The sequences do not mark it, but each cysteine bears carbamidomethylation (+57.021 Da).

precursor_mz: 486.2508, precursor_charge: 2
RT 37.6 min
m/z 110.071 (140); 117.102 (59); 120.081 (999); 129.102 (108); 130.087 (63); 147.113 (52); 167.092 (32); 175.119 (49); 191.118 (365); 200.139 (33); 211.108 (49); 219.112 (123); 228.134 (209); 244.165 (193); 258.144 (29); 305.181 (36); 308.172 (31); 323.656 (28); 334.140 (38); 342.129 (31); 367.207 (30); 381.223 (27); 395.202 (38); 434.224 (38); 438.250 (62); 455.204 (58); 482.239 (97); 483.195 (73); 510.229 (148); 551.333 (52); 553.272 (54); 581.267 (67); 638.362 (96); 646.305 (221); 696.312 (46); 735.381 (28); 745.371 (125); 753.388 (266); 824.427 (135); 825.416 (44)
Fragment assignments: 110.071 immonium H, 120.081 immonium F, 129.102 y(1)-18, 130.087 y(1)-17, 147.113 y(1), 191.118 a(2), 219.112 b(2), 244.165 y(2), 258.144 SLG internal, 308.172 LGH internal, 334.140 b(3), 381.223 y(3), 395.202 SLGH internal, 438.250 y(4), 551.333 y(5), 638.362 y(6), 735.381 y(7)-18, 753.388 y(7), 824.427 y(8)
Rank 1: FADSLGHPK
Assignment confidence: 99%
Modifications: none
Precursor mass error: -0.2 ppm

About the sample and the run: Proteins were proteolysed with trypsin. Analysis was carried out on Q Exactive.